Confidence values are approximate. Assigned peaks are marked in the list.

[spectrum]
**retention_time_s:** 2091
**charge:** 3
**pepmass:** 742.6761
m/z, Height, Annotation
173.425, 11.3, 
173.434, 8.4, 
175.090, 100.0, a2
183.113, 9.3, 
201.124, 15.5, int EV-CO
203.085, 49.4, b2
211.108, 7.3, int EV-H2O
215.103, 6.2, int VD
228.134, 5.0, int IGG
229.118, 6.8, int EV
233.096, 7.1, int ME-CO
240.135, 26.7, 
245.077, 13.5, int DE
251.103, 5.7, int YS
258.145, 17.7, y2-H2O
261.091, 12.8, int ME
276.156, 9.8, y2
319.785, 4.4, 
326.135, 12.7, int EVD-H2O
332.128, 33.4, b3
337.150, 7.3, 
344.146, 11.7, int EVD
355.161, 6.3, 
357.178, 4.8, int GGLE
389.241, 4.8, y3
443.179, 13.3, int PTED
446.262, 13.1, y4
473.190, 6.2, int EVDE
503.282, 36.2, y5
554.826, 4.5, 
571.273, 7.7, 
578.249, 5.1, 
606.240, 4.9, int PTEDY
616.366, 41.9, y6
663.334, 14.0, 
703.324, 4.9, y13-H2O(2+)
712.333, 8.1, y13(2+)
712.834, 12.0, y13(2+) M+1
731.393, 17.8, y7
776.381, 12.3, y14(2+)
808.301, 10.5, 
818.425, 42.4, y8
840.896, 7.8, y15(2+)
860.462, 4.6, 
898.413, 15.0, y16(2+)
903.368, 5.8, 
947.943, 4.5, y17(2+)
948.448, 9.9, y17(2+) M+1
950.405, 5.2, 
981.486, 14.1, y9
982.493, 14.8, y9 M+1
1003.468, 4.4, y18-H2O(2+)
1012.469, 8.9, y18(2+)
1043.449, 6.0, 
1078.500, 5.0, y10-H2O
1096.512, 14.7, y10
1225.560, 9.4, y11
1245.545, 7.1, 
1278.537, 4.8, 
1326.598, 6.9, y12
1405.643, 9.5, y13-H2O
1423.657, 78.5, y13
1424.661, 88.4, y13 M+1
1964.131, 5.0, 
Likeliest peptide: AMEVDEKPTEDYSDIGGLEK (0.99)
Formula: C94H148N22O38S
Intensity explained: 84%
Cleavages seen: 17 of 19
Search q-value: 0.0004
Protein: AAA+ ATPase domain-containing protein (BVRB_4g075850, A0A0J8FEH2)
Protein positions: 156-175
Organism: Beta vulgaris
Neutral mass: 2225.006 Da
Residues whose order the peaks leave open: A1-M2, E19-K20

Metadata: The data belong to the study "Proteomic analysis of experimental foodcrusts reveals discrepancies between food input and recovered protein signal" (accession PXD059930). Cleavage enzyme: trypsin. The mass spectrometer used was Orbitrap Fusion, with HCD as the fragmentation method.